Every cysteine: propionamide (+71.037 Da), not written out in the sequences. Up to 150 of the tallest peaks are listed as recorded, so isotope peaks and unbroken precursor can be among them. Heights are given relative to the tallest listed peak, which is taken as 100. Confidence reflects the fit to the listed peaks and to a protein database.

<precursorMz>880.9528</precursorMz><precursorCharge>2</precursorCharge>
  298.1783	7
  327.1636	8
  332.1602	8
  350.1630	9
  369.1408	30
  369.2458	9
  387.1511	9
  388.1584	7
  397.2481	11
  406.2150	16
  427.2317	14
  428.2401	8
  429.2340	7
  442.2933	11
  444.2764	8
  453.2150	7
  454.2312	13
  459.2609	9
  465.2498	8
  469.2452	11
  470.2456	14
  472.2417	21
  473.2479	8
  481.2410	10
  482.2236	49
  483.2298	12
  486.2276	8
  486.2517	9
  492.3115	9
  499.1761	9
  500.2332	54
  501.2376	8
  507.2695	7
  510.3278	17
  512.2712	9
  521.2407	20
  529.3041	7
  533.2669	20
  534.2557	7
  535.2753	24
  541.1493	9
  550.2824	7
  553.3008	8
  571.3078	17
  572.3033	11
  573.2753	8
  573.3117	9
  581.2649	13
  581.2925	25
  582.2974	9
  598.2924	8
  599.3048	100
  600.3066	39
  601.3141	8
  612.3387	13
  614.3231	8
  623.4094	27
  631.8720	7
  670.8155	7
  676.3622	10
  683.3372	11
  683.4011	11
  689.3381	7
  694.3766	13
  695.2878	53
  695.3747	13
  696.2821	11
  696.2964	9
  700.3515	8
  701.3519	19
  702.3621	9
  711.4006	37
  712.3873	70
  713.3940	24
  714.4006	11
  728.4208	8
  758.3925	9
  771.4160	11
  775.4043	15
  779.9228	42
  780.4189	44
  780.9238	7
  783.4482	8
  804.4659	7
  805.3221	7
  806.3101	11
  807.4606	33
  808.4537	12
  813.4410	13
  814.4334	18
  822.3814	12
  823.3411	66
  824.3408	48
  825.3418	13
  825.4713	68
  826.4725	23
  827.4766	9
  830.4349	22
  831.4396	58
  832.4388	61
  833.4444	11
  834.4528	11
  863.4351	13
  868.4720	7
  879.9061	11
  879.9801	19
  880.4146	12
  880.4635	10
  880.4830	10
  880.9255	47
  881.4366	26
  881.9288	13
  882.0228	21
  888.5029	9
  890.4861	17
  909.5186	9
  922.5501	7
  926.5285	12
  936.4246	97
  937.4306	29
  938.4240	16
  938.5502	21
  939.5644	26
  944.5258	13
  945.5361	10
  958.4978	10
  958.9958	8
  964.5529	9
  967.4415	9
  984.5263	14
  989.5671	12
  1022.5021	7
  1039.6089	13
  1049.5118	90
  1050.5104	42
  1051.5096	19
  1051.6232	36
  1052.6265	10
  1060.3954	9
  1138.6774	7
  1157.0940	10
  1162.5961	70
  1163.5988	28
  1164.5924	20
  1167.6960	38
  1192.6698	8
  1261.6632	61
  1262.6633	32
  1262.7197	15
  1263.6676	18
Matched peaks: 298.18 int. PSI; 369.14 b4-H2O; 387.15 b4; 406.22 y3; 472.24 a5; 473.25 a5 13C; 482.22 b5-H2O; 483.23 b5-H2O 13C; 500.23 b5; 501.24 b5 13C; 510.33 int. PSIVL; 521.24 y4; 571.31 a6; 581.29 b6-H2O; 582.30 b6-H2O 13C; 599.30 b6; 600.31 b6 13C; 601.31 b6 13C2; 623.41 int. PSIVLL; 694.38 b7-H2O; 695.29 y5; 696.30 y5 13C; 712.39 b7; 713.39 b7 13C; 714.40 b7 13C2; 771.42 y13-NH3^2+; 779.92 y13^2+; 780.42 y13^2+ 13C; 780.92 y13^2+ 13C2; 805.32 y6-H2O; 806.31 y6-NH3; 807.46 b8-H2O; 823.34 y6; 824.34 y6 13C; 825.34 y6 13C2; 825.47 b8; 826.47 b8 13C; 827.48 b8 13C2; 936.42 y7; 937.43 y7 13C; 938.55 b9; 1049.51 y8; 1050.51 y8 13C; 1051.51 y8 13C2; 1162.60 y9; 1163.60 y9 13C; 1164.59 y9 13C2; 1261.66 y10; 1262.66 y10 13C; 1263.67 y10 13C2
Candidates, best first:
1) SDPSIVLLLQCDMQK: 0.99
Precursor error: +3.5 ppm | Share of listed intensity explained: 54% | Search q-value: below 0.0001 | Protein match: Hippocalcin-like protein 4 (HPCAL4, Q9UM19) | Position in protein: 177-191 | Protein's organism: Homo sapiens | Precursor neutral mass: 1759.891 Da | Order not fixed by the main ion series: S1-D2, P3-S4, M13-K15

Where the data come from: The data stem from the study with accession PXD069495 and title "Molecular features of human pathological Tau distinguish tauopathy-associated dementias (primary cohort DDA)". Species of origin: Homo sapiens. Sample details: material: cerebral cortex; clinical group: chronic traumatic encephalopathy; extract: sarkosyl-insoluble fraction. Enzyme: trypsin. Spectrometer: timsTOF Pro.